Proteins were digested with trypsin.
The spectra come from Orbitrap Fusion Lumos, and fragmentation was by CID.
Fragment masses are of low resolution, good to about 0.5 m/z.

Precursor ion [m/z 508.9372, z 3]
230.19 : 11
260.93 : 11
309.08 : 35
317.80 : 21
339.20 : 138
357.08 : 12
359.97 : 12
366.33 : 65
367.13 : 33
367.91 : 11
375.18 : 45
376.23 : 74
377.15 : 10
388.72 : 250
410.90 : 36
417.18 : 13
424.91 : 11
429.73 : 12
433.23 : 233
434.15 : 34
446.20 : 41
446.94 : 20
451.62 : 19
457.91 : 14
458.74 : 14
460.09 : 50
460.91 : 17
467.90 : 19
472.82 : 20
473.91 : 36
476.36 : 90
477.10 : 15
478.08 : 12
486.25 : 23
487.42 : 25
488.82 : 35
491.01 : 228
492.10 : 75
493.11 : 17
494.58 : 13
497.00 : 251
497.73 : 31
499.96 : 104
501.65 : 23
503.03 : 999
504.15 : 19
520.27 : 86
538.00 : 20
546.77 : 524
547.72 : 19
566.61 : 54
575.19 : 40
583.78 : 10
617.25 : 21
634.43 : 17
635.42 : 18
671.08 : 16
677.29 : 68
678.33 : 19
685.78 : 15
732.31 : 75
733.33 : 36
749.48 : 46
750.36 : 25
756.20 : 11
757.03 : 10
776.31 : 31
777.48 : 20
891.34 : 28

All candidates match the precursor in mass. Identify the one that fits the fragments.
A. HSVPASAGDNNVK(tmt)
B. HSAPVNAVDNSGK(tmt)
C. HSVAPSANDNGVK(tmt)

HSAPVNAVDNSGK(tmt), option B. Matching the b and y ions to the spectrum gives 4 for A, 21 for B and 5 for C.

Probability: 0.99
Fragment ions: 376.23 y1, 433.23 y2, 520.27 y3, 749.48 y5, 677.29 b7, 339.20 b7++, 776.31 b8, 388.72 b8++, 891.34 b9, 446.20 b9++, 546.77 b11++, 575.19 b12++, 617.25 y4-NH3, 732.31 y5-NH3, 377.15 y1 M+1, 434.15 y2 M+1, 678.33 b7 M+1, 733.33 y5-NH3 M+1, 750.36 y5 M+1, 777.48 b8 M+1